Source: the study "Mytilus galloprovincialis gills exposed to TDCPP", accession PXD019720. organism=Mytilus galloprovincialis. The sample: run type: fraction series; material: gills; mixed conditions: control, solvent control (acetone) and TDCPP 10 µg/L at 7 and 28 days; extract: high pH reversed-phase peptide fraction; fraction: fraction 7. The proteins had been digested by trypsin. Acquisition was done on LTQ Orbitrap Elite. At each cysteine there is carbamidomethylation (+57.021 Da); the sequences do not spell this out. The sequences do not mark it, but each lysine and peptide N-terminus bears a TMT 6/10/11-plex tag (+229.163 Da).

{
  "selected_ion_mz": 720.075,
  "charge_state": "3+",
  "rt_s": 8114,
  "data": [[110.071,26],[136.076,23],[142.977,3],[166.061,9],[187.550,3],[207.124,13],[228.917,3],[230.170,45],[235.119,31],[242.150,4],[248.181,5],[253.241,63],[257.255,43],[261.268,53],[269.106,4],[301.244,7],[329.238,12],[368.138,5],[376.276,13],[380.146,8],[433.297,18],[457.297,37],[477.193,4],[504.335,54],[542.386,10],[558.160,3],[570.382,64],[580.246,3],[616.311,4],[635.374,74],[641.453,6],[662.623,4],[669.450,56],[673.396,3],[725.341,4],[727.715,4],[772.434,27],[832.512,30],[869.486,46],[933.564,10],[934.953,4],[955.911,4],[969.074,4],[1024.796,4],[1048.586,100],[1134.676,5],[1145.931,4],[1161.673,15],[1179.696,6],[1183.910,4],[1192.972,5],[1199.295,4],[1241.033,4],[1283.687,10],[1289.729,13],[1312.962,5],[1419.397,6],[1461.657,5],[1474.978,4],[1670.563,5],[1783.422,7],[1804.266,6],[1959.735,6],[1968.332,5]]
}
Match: VQIVYTDLQPHMAGK
Posterior probability: 99%
Could also be: -
Elemental formula: C92[13C]8H162N22[15N]2O26S | Theoretical neutral mass: 2157.2022 Da | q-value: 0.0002 | Measured neutral mass: 2157.203 Da
Peak annotations: 376.276 = y1 | 433.297 = y2 | 504.335 = y3 | 635.374 = y4 | 772.434 = y5 | 869.486 = y6 | 329.238 = b1 | 457.297 = b2 | 570.382 = b3 | 669.450 = b4 | 832.512 = b5 | 933.564 = b6 | 1048.586 = b7 | 1161.673 = b8 | 1289.729 = b9 | 301.244 = a1 | 542.386 = a3 | 641.453 = a4 | 207.124 = PH-CO internal | 235.119 = PH internal | 242.150 = QI internal | 269.106 = HM internal | 380.146 = YTD internal | 110.071 = immonium H | 136.076 = immonium Y | 230.170 = cleaved tag